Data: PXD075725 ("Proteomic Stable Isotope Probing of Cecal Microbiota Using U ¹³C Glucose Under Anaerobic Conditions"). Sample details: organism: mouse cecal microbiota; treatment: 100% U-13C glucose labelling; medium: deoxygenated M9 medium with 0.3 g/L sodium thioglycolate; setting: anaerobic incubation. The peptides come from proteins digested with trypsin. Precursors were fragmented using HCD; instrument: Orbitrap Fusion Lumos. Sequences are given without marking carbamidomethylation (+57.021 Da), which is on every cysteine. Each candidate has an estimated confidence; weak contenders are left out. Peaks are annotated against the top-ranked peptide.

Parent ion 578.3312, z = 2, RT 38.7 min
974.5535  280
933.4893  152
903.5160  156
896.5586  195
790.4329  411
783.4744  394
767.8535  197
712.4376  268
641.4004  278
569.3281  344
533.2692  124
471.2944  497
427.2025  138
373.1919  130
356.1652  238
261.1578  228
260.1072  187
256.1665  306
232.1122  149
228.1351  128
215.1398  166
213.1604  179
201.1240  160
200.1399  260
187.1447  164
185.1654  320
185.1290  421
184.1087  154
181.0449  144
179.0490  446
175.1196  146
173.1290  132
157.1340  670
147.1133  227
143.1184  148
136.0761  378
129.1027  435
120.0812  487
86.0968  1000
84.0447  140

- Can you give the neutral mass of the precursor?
  The calculation (m/z − 1.00728) × 2 returns 1154.648 Da.

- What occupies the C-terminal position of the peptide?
  Lysine, written K.

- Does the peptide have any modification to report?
  The answer is no.

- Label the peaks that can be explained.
  m/z 147.1133: y1 +K
m/z 261.1578: y2 +N
m/z 471.2944: y4 +PI
m/z 641.4004: y6 +GL
m/z 712.4376: y7 +A
m/z 783.4744: y8 +A
m/z 896.5586: y9 +L
m/z 260.1072: b2 +QM
m/z 373.1919: b3 +L
m/z 129.1027: y1-H2O
m/z 356.1652: b3-NH3
m/z 427.2025: b4-NH3
m/z 232.1122: a2
m/z 569.3281: prec-H2O++
m/z 256.1665: int. LAA
m/z 84.0447: immonium Q-NH3
m/z 86.0968: immonium L/I

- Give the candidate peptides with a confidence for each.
  QMLAAGLPINK
Certainty: almost certain, 99%

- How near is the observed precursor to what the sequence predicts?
  Since the calculated m/z is 578.3314, the error works out to -0.3 ppm.